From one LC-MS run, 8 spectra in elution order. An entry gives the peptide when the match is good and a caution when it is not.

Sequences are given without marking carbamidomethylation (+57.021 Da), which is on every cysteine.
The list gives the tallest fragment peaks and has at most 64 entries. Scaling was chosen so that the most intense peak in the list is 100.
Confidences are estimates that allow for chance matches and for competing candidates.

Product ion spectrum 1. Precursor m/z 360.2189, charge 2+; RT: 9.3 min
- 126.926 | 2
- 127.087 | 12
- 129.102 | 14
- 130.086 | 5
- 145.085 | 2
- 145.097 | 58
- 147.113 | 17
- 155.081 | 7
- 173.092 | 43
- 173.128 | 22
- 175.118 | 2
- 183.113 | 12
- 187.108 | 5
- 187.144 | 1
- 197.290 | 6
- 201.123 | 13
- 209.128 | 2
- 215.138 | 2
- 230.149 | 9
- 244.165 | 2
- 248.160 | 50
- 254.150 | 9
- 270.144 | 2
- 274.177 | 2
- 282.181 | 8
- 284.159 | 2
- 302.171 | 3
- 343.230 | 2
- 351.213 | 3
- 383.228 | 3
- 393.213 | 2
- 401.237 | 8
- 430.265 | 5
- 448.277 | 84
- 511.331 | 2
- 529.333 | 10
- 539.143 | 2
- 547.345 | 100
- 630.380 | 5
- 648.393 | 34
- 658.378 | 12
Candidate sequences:
1. ATVSLTK - strong, 85%
2. another sequence or form - very weak, 15%
Precursor error: +1.0 ppm | Neutral mass: 718.423 Da
Identified fragments:
- 126.926 | 2 "?"
- 127.087 | 12 "?"
- 129.102 | 14 "y1-H2O"
- 130.086 | 5 "y1-NH3"
- 145.085 | 2 "?"
- 145.097 | 58 "a2"
- 147.113 | 17 "y1"
- 155.081 | 7 "b2-H2O"
- 173.092 | 43 "b2"
- 173.128 | 22 "int(TV-CO)"
- 175.118 | 2 "?"
- 183.113 | 12 "int(TV-H2O)"
- 187.108 | 5 "int(VS)"
- 187.144 | 1 "int(LT-CO)"
- 197.290 | 6 "?"
- 201.123 | 13 "int(TV)"
- 209.128 | 2 "?"
- 215.138 | 2 "int(LT)"
- 230.149 | 9 "y2-H2O"
- 244.165 | 2 "a3"
- 248.160 | 50 "y2"
- 254.150 | 9 "b3-H2O"
- 270.144 | 2 "?"
- 274.177 | 2 "y5++"
- 282.181 | 8 "?"
- 284.159 | 2 "int(SLT-H2O)"
- 302.171 | 3 "int(SLT)"
- 343.230 | 2 "y3-H2O"
- 351.213 | 3 "p-H2O++"
- 383.228 | 3 "?"
- 393.213 | 2 "?"
- 401.237 | 8 "int(TVSL)"
- 430.265 | 5 "y4-H2O"
- 448.277 | 84 "y4"
- 511.331 | 2 "?"
- 529.333 | 10 "y5-H2O"
- 539.143 | 2 "?"
- 547.345 | 100 "y5"
- 630.380 | 5 "y6-H2O"
- 648.393 | 34 "y6"
- 658.378 | 12 "?"

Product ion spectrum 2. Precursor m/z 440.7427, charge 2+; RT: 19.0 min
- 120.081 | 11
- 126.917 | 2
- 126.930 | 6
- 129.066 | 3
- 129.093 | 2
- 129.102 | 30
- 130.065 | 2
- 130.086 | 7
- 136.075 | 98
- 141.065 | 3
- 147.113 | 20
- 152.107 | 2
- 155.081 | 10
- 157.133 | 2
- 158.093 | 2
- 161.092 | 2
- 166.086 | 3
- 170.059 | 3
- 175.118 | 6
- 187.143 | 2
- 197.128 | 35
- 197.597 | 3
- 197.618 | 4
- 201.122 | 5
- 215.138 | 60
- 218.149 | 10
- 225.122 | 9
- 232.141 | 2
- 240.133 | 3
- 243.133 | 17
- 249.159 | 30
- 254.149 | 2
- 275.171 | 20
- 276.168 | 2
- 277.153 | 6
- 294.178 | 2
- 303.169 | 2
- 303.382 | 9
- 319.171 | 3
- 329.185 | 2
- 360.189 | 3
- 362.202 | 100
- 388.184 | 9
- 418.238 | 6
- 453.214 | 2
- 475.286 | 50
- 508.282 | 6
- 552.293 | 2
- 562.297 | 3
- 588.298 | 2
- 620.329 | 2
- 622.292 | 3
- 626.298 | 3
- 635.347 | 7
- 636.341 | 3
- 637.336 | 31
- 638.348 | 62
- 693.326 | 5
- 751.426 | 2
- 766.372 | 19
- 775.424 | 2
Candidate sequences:
1. ELYISGAK - very strong, 99%
Precursor error: +0.8 ppm | Neutral mass: 879.471 Da
Identified fragments:
- 120.081 | 11 "?"
- 126.917 | 2 "?"
- 126.930 | 6 "?"
- 129.066 | 3 "int(GA)"
- 129.093 | 2 "?"
- 129.102 | 30 "y1-H2O"
- 130.065 | 2 "?"
- 130.086 | 7 "y1-NH3"
- 136.075 | 98 "imm. Y"
- 141.065 | 3 "?"
- 147.113 | 20 "y1"
- 152.107 | 2 "?"
- 155.081 | 10 "?"
- 157.133 | 2 "?"
- 158.093 | 2 "?"
- 161.092 | 2 "?"
- 166.086 | 3 "?"
- 170.059 | 3 "?"
- 175.118 | 6 "?"
- 187.143 | 2 "?"
- 197.128 | 35 "?"
- 197.597 | 3 "?"
- 197.618 | 4 "?"
- 201.122 | 5 "y2-NH3"
- 215.138 | 60 "a2"
- 218.149 | 10 "y2"
- 225.122 | 9 "b2-H2O"
- 232.141 | 2 "?"
- 240.133 | 3 "?"
- 243.133 | 17 "b2"
- 249.159 | 30 "int(LY-CO)"
- 254.149 | 2 "?"
- 275.171 | 20 "y3"
- 276.168 | 2 "?"
- 277.153 | 6 "int(LY)"
- 294.178 | 2 "?"
- 303.169 | 2 "?"
- 303.382 | 9 "?"
- 319.171 | 3 "?"
- 329.185 | 2 "?"
- 360.189 | 3 "?"
- 362.202 | 100 "y4"
- 388.184 | 9 "b3-H2O"
- 418.238 | 6 "?"
- 453.214 | 2 "?"
- 475.286 | 50 "y5"
- 508.282 | 6 "?"
- 552.293 | 2 "?"
- 562.297 | 3 "?"
- 588.298 | 2 "b5-H2O"
- 620.329 | 2 "?"
- 622.292 | 3 "?"
- 626.298 | 3 "?"
- 635.347 | 7 "?"
- 636.341 | 3 "?"
- 637.336 | 31 "?"
- 638.348 | 62 "y6"
- 693.326 | 5 "?"
- 751.426 | 2 "y7"
- 766.372 | 19 "?"
- 775.424 | 2 "?"

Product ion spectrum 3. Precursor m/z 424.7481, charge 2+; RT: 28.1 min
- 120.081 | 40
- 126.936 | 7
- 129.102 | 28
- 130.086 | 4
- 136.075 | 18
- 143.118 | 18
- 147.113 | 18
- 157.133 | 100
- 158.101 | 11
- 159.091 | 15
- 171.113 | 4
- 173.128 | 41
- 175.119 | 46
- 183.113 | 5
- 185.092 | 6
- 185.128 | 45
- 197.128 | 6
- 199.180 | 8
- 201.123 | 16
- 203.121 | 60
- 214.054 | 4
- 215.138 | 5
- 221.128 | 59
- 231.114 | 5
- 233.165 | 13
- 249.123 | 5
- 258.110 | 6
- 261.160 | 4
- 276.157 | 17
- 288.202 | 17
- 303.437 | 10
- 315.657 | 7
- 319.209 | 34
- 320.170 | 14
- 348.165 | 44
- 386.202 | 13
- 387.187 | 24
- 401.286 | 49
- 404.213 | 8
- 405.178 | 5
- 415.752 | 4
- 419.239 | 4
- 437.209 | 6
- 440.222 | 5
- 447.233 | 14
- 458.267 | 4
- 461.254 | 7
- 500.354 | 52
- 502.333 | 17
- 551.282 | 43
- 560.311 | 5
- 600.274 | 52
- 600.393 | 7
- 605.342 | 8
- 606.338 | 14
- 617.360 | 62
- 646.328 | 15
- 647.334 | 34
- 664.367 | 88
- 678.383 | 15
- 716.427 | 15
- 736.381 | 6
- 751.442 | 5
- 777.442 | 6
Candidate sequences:
1. ALLFQEK - strong, 95%
Precursor error: +1.5 ppm | Neutral mass: 847.482 Da
Identified fragments:
- 120.081 | 40 "imm. F"
- 126.936 | 7 "?"
- 129.102 | 28 "y1-H2O"
- 130.086 | 4 "y1-NH3"
- 136.075 | 18 "?"
- 143.118 | 18 "?"
- 147.113 | 18 "y1"
- 157.133 | 100 "a2"
- 158.101 | 11 "?"
- 159.091 | 15 "?"
- 171.113 | 4 "?"
- 173.128 | 41 "?"
- 175.119 | 46 "?"
- 183.113 | 5 "?"
- 185.092 | 6 "?"
- 185.128 | 45 "b2"
- 197.128 | 6 "?"
- 199.180 | 8 "?"
- 201.123 | 16 "?"
- 203.121 | 60 "?"
- 214.054 | 4 "?"
- 215.138 | 5 "?"
- 221.128 | 59 "?"
- 231.114 | 5 "?"
- 233.165 | 13 "?"
- 249.123 | 5 "?"
- 258.110 | 6 "?"
- 261.160 | 4 "?"
- 276.157 | 17 "y2"
- 288.202 | 17 "?"
- 303.437 | 10 "?"
- 315.657 | 7 "?"
- 319.209 | 34 "?"
- 320.170 | 14 "?"
- 348.165 | 44 "?"
- 386.202 | 13 "y3-H2O"
- 387.187 | 24 "y3-NH3"
- 401.286 | 49 "?"
- 404.213 | 8 "y3"
- 405.178 | 5 "int(FQE)"
- 415.752 | 4 "?"
- 419.239 | 4 "?"
- 437.209 | 6 "?"
- 440.222 | 5 "?"
- 447.233 | 14 "?"
- 458.267 | 4 "?"
- 461.254 | 7 "?"
- 500.354 | 52 "?"
- 502.333 | 17 "?"
- 551.282 | 43 "y4"
- 560.311 | 5 "?"
- 600.274 | 52 "?"
- 600.393 | 7 "?"
- 605.342 | 8 "?"
- 606.338 | 14 "?"
- 617.360 | 62 "?"
- 646.328 | 15 "?"
- 647.334 | 34 "y5-NH3"
- 664.367 | 88 "y5"
- 678.383 | 15 "?"
- 716.427 | 15 "?"
- 736.381 | 6 "?"
- 751.442 | 5 "?"
- 777.442 | 6 "y6"

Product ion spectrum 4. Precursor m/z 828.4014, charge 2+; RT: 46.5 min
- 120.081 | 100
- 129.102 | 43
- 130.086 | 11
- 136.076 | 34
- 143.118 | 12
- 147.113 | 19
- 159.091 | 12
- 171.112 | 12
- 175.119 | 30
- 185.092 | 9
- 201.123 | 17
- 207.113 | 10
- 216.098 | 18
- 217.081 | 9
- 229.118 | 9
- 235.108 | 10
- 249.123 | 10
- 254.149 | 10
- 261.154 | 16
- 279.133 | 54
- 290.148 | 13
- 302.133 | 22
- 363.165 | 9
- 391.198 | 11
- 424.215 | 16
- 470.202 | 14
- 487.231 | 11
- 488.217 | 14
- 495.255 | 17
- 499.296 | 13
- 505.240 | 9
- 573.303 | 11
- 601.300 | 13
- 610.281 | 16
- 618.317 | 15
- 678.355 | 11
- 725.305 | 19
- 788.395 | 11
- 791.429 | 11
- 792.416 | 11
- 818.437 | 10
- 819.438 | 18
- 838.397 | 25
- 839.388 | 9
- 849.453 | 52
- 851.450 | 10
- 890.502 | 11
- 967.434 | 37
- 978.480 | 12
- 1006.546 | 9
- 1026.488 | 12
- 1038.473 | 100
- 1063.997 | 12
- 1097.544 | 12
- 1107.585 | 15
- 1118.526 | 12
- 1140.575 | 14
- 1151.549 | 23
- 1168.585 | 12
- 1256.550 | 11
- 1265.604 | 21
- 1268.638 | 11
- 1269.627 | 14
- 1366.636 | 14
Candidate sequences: no peptide assigned
Neutral mass: 1654.788 Da

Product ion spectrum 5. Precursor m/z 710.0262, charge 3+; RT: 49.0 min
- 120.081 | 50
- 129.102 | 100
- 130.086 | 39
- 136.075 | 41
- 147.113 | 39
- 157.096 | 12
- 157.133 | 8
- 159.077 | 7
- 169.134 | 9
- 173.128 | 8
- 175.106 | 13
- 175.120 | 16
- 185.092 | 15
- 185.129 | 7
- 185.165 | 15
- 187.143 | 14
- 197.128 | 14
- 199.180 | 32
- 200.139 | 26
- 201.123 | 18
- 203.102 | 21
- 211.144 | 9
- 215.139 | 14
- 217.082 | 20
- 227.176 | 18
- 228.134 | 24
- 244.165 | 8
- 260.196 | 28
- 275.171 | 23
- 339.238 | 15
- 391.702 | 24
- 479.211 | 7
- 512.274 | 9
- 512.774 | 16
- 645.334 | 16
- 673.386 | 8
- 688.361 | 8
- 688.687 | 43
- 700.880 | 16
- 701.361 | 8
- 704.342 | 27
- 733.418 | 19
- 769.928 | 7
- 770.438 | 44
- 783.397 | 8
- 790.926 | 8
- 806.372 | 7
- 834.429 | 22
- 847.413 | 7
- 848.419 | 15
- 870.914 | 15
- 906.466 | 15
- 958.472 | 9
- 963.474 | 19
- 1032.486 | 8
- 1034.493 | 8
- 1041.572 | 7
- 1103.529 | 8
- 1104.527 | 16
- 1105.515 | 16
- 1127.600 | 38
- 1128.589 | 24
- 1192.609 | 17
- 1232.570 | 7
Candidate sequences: unidentified
Neutral mass: 2127.057 Da

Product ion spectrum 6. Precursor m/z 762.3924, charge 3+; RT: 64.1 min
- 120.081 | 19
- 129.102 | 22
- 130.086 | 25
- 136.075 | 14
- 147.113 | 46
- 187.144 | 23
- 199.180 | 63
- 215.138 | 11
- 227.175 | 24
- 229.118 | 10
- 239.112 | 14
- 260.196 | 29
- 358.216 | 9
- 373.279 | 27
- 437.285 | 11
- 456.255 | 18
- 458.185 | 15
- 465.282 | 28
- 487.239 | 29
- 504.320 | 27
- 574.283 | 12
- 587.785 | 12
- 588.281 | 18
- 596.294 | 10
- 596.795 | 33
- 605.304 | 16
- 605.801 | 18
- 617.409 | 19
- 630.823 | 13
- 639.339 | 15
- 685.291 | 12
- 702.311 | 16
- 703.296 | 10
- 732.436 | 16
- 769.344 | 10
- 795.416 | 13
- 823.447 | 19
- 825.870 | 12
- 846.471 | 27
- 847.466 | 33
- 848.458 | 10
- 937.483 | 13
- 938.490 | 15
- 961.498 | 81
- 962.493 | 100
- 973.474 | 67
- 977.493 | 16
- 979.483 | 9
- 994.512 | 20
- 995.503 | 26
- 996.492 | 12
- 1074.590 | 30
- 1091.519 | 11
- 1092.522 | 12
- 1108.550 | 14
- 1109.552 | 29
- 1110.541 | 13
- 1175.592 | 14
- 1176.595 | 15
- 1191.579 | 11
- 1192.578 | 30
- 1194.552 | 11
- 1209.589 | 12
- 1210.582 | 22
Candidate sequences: no peptide assigned
Neutral mass: 2284.155 Da
Seems to contain ions of: IITHPNFNGNTLDNDIMLIK/3 at m/z 761.73, with y1 147.113, b2 227.175, y2 260.196, y3 373.279, b4 465.282, y4 504.320, y5 617.409, y6 732.436, b7 823.447, y7 846.471, b8 937.483, y8 961.498, b9 994.512, y9 1074.590, b10 1108.550

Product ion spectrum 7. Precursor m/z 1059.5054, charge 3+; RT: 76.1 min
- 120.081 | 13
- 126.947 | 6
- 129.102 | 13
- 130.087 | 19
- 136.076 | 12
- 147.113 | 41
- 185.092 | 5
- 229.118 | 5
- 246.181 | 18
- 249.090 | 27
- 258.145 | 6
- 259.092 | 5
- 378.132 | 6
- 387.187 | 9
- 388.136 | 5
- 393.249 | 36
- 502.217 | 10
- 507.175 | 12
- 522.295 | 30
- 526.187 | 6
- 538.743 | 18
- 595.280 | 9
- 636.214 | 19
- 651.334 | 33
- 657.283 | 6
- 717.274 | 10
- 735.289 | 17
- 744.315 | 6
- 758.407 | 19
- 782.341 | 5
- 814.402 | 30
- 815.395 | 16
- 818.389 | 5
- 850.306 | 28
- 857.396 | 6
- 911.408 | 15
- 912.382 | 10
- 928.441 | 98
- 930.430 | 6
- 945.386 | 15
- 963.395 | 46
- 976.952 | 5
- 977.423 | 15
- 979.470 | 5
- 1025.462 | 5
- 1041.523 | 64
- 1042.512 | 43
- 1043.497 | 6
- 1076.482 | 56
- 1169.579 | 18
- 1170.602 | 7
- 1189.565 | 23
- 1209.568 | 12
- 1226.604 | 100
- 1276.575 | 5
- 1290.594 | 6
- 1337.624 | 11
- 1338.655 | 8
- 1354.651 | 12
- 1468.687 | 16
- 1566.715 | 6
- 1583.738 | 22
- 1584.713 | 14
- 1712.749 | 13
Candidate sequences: none found
Neutral mass: 3175.494 Da

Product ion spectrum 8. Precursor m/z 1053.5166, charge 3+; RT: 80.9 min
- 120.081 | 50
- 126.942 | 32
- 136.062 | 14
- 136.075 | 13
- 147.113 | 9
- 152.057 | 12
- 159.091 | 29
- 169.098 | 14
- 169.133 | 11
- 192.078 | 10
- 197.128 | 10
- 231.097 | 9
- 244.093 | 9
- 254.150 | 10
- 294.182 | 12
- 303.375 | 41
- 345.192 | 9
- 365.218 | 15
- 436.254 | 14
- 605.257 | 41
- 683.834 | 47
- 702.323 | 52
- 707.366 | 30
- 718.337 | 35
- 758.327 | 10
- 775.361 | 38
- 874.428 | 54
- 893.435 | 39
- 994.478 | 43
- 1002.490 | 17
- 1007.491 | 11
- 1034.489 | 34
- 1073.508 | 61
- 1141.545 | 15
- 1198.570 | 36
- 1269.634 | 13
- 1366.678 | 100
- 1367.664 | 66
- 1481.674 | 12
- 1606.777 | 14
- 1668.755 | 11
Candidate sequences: unidentified
Neutral mass: 3157.528 Da

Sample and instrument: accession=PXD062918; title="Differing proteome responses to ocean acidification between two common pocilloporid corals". In terms of species, the sample is from Stylophora pistillata. Tissue lysed in 5% SDS buffer with grinding and sonication, reduced (DTT), alkylated (IAA), ethanol-precipitated, digested with trypsin, C18 SPE desalted; label-free LC-MS/MS on Q Exactive HF (P. damicornis) and Orbitrap Fusion Lumos. The sample: material: whole body tissue; treatment: seawater pCO2 ~940 ppm; time: 62 days; medium: seawater at 28 C; method: Q Exactive HF, label-free. Protease: trypsin. Note that fragmentation was by HCD.